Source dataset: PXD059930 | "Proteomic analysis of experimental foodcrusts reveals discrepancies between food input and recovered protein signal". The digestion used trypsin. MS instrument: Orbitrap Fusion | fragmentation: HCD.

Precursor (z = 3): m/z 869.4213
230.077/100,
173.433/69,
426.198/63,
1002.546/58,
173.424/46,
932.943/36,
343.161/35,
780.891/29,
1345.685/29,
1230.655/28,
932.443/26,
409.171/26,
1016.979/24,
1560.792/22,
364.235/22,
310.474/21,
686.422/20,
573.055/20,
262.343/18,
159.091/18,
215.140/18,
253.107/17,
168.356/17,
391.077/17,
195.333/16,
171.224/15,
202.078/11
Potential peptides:
- DNLTLWTSDNTDEVGDEIKELAK	probable
Formula: C111H176N28O44
Monoisotopic mass: 2605.2395 Da
Precursor error: +1.0 ppm
Explained intensity: 57%
Residues whose order the peaks leave open: D1-N2, T4-W6, T7-D9, N10-T11, E13-V14, G15-K23
Labelled peaks: 1002.55 y9; 1230.66 y11; 1345.69 y12; 780.89 y14++; 932.44 y17++; 230.08 b2; 343.16 b3; 1016.98 y18-NH3++; 426.20 b4-H2O; 215.14 int(LT); 159.09 imm W; 932.94 y17++ iso1